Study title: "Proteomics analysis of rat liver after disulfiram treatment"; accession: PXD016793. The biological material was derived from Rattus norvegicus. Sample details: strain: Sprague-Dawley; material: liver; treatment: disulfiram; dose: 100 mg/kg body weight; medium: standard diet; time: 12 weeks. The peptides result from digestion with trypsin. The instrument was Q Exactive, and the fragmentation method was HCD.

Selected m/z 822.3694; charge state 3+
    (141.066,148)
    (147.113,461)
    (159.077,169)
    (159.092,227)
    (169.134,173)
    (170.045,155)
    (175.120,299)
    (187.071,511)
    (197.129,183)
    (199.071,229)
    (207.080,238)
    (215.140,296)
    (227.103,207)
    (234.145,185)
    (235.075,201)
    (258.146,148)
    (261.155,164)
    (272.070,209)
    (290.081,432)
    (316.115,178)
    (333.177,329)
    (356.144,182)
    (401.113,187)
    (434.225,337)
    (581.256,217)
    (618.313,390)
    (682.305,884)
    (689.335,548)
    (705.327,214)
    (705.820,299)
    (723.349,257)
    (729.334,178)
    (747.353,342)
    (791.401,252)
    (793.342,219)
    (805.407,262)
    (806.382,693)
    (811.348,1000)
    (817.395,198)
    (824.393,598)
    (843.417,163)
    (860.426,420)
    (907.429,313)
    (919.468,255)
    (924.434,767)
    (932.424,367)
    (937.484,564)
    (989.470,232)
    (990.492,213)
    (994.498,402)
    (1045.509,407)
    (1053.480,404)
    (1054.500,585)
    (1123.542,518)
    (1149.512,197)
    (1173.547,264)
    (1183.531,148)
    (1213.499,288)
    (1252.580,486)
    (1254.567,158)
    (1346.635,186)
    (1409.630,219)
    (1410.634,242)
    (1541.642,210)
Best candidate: VIHN[Ammonia-loss]EFTLGEEC[Carbamidomethyl]ELETM[Oxidation]TGEK
Confidence: moderate
Observed mass: 2464.086 Da
Peak annotations: 811.35 (y7) | 682.31 (y6) | 924.43 (y8) | 806.38 (b7-H2O) | 824.39 (b7) | 937.48 (b8) | 1123.54 (b10) | 187.07 (int(GE)) | 1252.58 (b11) | 147.11 (y1) | 290.08 (int(EC[Carbamidomethyl])) | 1053.48 (y9) | 994.50 (b9) | 747.35 (y7-CH4SO) | 434.23 (y4) | 333.18 (y3) | 215.14 (int(TL)) | 1213.50 (y10) | 723.35 (b6) | 919.47 (b8-H2O) | 793.34 (y7-H2O) | 581.26 (y5) | 705.33 (b6-H2O) | 1541.64 (b13) | 272.07 (int(EC[Carbamidomethyl]-H2O)) | 1149.51 (y10-CH4SO) | 197.13 (int(TL-H2O)) | 316.12 (int(GEE)) | 159.08 (int(TG)) | 258.15 (y2-H2O) | 141.07 (int(TG-H2O))